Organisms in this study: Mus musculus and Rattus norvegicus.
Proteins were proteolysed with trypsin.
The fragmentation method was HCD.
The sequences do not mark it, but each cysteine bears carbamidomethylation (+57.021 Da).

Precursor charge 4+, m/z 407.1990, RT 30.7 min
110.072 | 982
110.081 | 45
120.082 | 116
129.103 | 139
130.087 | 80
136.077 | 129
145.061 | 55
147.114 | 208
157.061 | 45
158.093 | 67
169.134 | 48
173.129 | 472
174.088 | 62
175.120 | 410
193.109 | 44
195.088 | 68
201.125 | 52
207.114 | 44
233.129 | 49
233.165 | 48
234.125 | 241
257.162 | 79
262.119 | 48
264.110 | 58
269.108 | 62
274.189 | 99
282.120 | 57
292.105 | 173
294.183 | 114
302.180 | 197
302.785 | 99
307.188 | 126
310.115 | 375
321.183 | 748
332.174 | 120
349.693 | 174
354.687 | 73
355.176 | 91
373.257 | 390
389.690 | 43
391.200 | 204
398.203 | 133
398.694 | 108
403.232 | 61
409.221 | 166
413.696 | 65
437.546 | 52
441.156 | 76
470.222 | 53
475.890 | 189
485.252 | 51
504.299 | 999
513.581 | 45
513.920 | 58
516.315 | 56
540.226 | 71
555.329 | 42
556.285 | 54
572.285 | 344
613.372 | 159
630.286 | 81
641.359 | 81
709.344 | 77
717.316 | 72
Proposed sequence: SLDRETQSHYSFR, confident
Molecular formula: C69H104N22O24
Error: +4.6 ppm
Explained intensity: 35%
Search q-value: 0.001
Order not fixed by the main ion series: R4-Q7, S11-F12
Peak annotations: 175.120 = y1, 409.221 = y3, 572.285 = y4, 709.344 = y5, 355.176 = y5^2+, 398.694 = y6^2+, 437.546 = y10^3+, 475.890 = y11^3+, 513.581 = y12^3+, 201.125 = b2, 158.093 = y1-17, 389.690 = y6-18^2+, 173.129 = a2, 110.072 = Imm-H, 120.082 = Imm-F, 136.077 = Imm-Y, 513.920 = y12^3+ 13C